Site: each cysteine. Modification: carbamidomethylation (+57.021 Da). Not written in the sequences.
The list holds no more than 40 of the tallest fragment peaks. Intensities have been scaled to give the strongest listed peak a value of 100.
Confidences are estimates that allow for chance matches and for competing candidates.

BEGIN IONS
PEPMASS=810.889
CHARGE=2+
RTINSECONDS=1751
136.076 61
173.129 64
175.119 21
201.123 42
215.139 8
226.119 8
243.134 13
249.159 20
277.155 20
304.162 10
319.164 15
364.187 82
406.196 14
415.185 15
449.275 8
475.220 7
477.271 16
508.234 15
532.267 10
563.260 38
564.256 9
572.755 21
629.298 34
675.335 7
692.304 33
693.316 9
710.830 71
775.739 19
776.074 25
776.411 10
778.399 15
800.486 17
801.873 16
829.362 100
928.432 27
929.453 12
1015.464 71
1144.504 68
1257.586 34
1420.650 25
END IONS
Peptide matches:
- SIYLESVHEGAMER | firm, 99%
Modified residues: none
Elemental formula: C69H109N19O24S
Matched intensity: 85%
Protein: Titin (PSYICH_LOCUS13344, A0A9P0D1M7)
Organism: Psylliodes chrysocephalus
Observed mass: 1619.763 Da
Interpreted peaks:
immonium Y	136.08
a2	173.13
y1	175.12
b2	201.12
int LE-CO	215.14
int LE	243.13
int IY-CO	249.16
int IY	277.16
y2	304.16
b3	364.19
int YLE	406.20
y7++	415.19
a4	449.28
b4	477.27
y9++	508.23
y5	563.26
y10++	572.76
y11++	629.30
b6-H2O	675.34
y6	692.30
y12++	710.83
y7	829.36
y8	928.43
y9	1015.46
y10	1144.50
y11	1257.59
y12	1420.65

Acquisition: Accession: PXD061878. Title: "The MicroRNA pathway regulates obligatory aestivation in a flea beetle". The sample analysed here came from Psylliodes chrysocephalus. Sample conditions: material: whole body, adult females (pool of 4). Proteins were subjected to digestion with trypsin. Spectra were recorded on Q Exactive using HCD fragmentation.